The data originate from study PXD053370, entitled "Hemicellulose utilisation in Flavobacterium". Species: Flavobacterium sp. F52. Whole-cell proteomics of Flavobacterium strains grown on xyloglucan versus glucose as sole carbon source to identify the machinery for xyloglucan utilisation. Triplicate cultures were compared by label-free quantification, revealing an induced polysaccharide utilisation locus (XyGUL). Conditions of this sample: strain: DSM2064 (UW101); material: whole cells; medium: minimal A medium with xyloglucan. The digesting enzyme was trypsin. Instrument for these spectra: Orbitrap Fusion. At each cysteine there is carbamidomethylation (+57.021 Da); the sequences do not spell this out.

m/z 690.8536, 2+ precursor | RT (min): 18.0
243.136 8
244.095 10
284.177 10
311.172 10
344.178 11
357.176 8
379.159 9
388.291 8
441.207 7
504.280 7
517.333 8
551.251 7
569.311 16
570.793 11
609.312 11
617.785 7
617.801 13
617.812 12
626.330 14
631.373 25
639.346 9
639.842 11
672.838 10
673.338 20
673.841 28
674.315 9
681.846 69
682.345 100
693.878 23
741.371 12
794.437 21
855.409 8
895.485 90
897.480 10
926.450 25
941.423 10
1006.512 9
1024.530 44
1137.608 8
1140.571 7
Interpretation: ENLETYNELKK
Certainty: confident
PTMs: none; Formula: C60H97N15O22; Theoretical neutral mass: 1379.6933 Da; Share of listed intensity explained: 63%; Backbone bonds with an ion: 9 of 10; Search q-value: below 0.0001; Neutral mass: 1379.693 Da
Matched peaks:
243.136 8 ?
244.095 10 b(2)+
284.177 10 ?
311.172 10 ?
344.178 11 ?
357.176 8 b(3)+
379.159 9 int(TYN)
388.291 8 y(3)+
441.207 7 ?
504.280 7 ?
517.333 8 y(4)+
551.251 7 ?
569.311 16 y(9)++
570.793 11 ?
609.312 11 ?
617.785 7 ?
617.801 13 b(10)++
617.812 12 y(10)-NH3++
626.330 14 y(10)++
631.373 25 y(5)+
639.346 9 ?
639.842 11 ?
672.838 10 ?
673.338 20 ?
673.841 28 ?
674.315 9 ?
681.846 69 p-H2O++
682.345 100 p-NH3++
693.878 23 ?
741.371 12 ?
794.437 21 y(6)+
855.409 8 ?
895.485 90 y(7)+
897.480 10 ?
926.450 25 ?
941.423 10 ?
1006.512 9 y(8)-H2O+
1024.530 44 y(8)+
1137.608 8 y(9)+
1140.571 7 ?